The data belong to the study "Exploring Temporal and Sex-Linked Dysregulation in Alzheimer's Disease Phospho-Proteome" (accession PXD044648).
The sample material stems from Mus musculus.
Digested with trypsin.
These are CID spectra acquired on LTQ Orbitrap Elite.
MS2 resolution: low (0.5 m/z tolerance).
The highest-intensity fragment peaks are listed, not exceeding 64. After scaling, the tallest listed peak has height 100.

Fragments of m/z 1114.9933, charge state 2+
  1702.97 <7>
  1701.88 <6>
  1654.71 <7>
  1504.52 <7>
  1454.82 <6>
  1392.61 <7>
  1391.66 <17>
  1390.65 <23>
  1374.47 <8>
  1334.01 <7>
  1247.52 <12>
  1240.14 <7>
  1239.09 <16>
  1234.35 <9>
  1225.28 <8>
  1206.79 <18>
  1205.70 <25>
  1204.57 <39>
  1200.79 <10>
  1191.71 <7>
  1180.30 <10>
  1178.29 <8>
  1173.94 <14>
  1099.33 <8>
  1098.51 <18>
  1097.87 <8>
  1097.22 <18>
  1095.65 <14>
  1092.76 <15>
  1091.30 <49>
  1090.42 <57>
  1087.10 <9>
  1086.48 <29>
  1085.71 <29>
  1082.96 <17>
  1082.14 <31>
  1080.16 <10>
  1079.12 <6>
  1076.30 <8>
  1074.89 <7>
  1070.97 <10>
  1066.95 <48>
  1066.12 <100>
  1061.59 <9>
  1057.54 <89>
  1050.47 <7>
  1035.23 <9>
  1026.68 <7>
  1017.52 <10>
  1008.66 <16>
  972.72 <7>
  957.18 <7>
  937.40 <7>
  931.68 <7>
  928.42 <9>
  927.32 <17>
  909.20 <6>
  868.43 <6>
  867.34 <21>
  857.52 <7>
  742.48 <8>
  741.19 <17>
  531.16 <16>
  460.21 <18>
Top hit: C[+57.0215]AES[+79.9663]PTLGEPSYVQVAPESK (85%)
Chemical formula: C92H146N23O37PS
Monoisotopic mass: 2227.9708 Da
Error: +0.5 ppm
Share of listed intensity explained: 39%
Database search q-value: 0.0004
Species: Mus musculus
Observed mass: 2227.972 Da
Fragment assignments:
prec-H3PO4(2+) 1066.12
y10-NH3 1090.42
y10-NH3 isotope 1091.30
y11 1204.57
y11 isotope 1205.70
y13 1390.65
y4 460.21
b9-H3PO4 927.32
b7-H3PO4 741.19
y13 isotope 1391.66
y5 531.16
y19(2+) 1035.23
b9-H3PO4 isotope 928.42
y8 857.52
y16 isotope 1702.97
y16 1701.88